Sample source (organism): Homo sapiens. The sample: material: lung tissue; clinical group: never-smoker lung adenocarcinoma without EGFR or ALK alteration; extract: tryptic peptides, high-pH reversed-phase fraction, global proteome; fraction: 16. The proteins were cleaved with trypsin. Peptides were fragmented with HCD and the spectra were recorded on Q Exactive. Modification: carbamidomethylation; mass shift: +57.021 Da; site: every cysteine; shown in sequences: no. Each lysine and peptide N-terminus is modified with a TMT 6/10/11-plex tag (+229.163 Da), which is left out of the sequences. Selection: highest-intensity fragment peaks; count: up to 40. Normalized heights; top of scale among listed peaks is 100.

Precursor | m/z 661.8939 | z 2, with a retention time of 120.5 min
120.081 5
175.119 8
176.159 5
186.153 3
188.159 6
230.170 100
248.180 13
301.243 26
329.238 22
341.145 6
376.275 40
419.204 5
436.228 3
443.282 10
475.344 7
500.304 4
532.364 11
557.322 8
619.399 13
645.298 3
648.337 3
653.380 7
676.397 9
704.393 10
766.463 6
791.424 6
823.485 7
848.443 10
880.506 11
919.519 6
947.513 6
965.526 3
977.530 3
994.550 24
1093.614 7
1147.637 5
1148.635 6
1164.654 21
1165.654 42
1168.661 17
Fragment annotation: F immonium 120.081; intact tag 230.170; a1 301.243; b1 329.238; y1 376.275; b2 443.282; y2 475.344; b3 500.304; y3 532.364; b4 557.322; y4 619.399; precursor-NH3++ 653.380; a5 676.397; b5 704.393; y5 766.463; b6 791.424; y6 823.485; b7 848.443; y7 880.506; a8 919.519; b8 947.513; y8-NH3 977.530; y8 994.550
Top hit: VNGGFSGVK, 0.99
Formula: C54[13C]8H101N13[15N]2O16
Calculated monoisotopic mass: 1321.7760 Da
Error: -2.1 ppm
Share of listed intensity explained: 69%
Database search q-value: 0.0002
From protein: Mannosyl-oligosaccharide 1,2-alpha-mannosidase IB (MAN1A2, O60476)
Order not shown by the fragments: none